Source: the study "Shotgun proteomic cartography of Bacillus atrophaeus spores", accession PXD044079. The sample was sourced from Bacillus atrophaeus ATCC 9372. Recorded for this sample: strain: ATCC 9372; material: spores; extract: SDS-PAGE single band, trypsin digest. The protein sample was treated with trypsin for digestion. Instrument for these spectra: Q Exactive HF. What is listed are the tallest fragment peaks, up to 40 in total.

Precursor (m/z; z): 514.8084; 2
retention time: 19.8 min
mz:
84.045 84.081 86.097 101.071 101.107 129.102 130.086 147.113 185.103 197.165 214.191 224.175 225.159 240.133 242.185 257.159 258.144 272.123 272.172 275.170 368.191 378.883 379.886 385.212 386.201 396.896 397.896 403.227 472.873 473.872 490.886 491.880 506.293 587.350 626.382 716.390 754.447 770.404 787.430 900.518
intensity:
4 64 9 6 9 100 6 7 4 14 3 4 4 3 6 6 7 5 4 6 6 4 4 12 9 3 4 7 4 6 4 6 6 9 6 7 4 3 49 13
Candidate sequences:
  KIAEAIQQK (confidence 99%)
Modified residues: none; Mass error: -0.3 ppm; Backbone bonds with an ion: 8 of 8; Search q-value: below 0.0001; Source protein: Dipeptide ABC transporter (Dipeptide-binding lipoprotein) (BATR1942_04165, A0ABM5LVM4); Location: 400-408; Organism: Bacillus atrophaeus; Measured neutral mass: 1027.602 Da; Stretches of unproven order: none
Peak identities: Imm-E-H2O 84.045, Imm-K-NH3 84.081, Imm-L/I 86.097, Imm-Q 101.071, a1 101.107, y1-H2O 129.102, y1-NH3 130.086, y1 147.113, a2 214.191, b2-H2O 224.175, b2-NH3 225.159, b2 242.185, b5++ 257.159, y2-NH3 258.144, AEA internal 272.123, y2 275.170, y7-H2O++ 385.212, y3-NH3 386.201, y3 403.227, parent-NH3++ 506.293, y5 587.350, b6 626.382, y6 716.390, b7 754.447, y7-NH3 770.404, y7 787.430, y8 900.518